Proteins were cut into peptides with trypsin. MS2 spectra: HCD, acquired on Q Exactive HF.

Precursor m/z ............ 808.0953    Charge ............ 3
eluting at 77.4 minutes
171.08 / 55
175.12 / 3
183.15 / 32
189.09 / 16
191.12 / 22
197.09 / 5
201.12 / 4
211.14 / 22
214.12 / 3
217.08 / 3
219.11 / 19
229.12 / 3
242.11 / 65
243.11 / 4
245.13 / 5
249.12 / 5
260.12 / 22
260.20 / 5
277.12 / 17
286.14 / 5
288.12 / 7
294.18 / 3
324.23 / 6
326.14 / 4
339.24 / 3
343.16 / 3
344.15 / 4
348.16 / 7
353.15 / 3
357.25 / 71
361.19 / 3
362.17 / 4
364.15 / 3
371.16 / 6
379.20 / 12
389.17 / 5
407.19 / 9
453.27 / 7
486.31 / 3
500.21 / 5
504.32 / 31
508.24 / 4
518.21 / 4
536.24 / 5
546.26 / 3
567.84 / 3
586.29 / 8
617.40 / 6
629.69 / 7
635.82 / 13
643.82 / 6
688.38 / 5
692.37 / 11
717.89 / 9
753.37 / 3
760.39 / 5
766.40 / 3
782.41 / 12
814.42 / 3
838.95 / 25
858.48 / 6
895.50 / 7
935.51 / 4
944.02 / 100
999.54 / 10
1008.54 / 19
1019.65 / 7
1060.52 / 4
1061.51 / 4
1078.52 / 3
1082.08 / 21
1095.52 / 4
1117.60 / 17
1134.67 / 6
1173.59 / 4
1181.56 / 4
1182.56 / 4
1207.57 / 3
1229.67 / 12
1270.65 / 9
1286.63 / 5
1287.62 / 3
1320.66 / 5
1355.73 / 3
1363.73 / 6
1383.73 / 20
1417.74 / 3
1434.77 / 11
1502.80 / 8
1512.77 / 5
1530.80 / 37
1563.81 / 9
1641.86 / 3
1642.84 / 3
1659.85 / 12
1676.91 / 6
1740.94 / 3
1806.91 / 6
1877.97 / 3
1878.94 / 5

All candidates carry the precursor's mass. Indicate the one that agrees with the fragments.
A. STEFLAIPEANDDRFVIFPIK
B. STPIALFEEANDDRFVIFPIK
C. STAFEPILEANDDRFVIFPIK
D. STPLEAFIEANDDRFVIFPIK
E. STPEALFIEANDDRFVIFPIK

It is C, STAFEPILEANDDRFVIFPIK.

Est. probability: 99%
Peaks accounted for: 171.08 -> b2-H2O, 183.15 -> PI-CO internal, 189.09 -> b2, 191.12 -> AF-CO internal, 211.14 -> PI internal, 219.11 -> AF internal, 242.11 -> b3-H2O, 245.13 -> FP internal, 249.12 -> FE-CO internal, 260.12 -> b3, 260.20 -> y2, 277.12 -> FE internal, 324.23 -> PIL internal, 339.24 -> y3-H2O, 348.16 -> AFE internal, 357.25 -> y3, 379.20 -> a4, 407.19 -> b4, 453.27 -> EPIL internal, 486.31 -> y4-H2O, 504.32 -> y4, 508.24 -> a5, 536.24 -> b5, 567.84 -> y9++, 617.40 -> y5, 717.89 -> y12++, 782.41 -> y13++, 838.95 -> y14++, 895.50 -> y15++, 935.51 -> y16-NH3++, 944.02 -> y16++, 999.54 -> y17-H2O++, 1008.54 -> y17++, 1019.65 -> y8, 1082.08 -> y18++, 1117.60 -> y19++, 1134.67 -> y9, 1173.59 -> b11, 1363.73 -> y11, 1417.74 -> y12-NH3, 1434.77 -> y12, 1563.81 -> y13, 1676.91 -> y14